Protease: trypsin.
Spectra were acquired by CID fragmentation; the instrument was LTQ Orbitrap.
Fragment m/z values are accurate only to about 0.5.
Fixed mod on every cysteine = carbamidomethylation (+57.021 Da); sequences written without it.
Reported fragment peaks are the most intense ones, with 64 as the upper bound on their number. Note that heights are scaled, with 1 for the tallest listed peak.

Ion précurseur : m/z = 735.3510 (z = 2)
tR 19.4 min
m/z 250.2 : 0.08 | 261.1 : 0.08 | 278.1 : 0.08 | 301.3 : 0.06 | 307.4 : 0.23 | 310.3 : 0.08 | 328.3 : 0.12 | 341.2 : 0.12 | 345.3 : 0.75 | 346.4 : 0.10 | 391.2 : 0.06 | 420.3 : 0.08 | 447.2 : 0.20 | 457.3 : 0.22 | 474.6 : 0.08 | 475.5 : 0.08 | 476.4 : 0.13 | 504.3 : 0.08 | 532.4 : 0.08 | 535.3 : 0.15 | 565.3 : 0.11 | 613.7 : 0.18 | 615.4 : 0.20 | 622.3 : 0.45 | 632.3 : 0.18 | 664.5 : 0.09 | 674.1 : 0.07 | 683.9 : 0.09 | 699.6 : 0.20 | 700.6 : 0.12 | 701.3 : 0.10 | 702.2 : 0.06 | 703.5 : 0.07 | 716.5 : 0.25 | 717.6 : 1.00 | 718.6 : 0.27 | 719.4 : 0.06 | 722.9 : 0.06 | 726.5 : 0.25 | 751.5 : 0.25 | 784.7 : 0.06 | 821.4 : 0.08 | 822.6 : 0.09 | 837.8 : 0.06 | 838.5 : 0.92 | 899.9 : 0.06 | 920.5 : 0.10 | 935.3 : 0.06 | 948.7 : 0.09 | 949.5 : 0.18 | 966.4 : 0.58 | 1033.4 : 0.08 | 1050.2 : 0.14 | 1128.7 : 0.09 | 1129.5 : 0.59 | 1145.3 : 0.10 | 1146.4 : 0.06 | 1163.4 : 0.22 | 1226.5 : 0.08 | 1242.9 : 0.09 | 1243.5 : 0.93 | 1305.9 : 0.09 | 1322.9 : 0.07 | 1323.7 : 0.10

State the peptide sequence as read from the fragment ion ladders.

Given a precursor m/z of 735.3510 and a charge of 2+, the neutral mass equals 1468.687 Da.

For the y series, read from the C-terminus and start from water plus a proton (19.018):
y2 307.4: +288.4 = a gap (could be C(+57.02) + K/Q, in either order)
y3 420.3: +112.9 = L/I
y4 535.3: +115.0 = D
y5 664.5: +129.2 = E
y6 751.5: +87.0 = S
y7 838.5: +87.0 = S
y8 966.4: +127.9 = K/Q
y9 1129.5: +163.1 = Y
y10 1243.5: +114.0 = N
MH+ exceeds the last y ion by 226.2, corresponding to a gap (could be E + P, or L/I + L/I, in either order)

Start at 1.007 (a proton) and follow the b series from the N-terminus:
b(n) 341.2: +340.2 = a gap (residues unknown)
b(n) 504.3: +163.1 = Y
b(n) 632.3: +128.0 = K/Q
b(n) 935.3: +303.0 = a gap (could be F + R, or M(+15.99) + R, in either order)
b(n) 1163.4: +228.1 = a gap (could be D + L/I, or E + V, or M + P, or N + N, in either order)
b(n) 1323.7: +160.3 = C(+57.02)
From the final b ion to the full peptide (MH+, water subtracted): 128.0 = K/Q

So far the sequence reads [226.2]NY(K/Q)SSEDLC(K/Q), with masses in place of the unread parts. L = Leu or Ile.

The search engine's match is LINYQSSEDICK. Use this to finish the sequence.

226.2 Da is LI, whose residues add up to 226.168.
The peptide's calculated mass is 1468.687 Da.

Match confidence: 99%
Explained peaks:
mz,ion
1243.5,y10
838.5,y7
1129.5,y9
966.4,y8
622.3,y10++
751.5,y6
726.5,precursor-H2O++
307.4,y2
1163.4,b10
615.4,b5-NH3
949.5,y8-NH3
632.3,b5
535.3,y4
476.4,a4
341.2,b3
565.3,y9++
701.3,b6-H2O
1323.7,b11
664.5,y5
1226.5,y10-NH3
504.3,b4
821.4,y7-NH3
1033.4,b9-NH3
420.3,y3
935.3,b8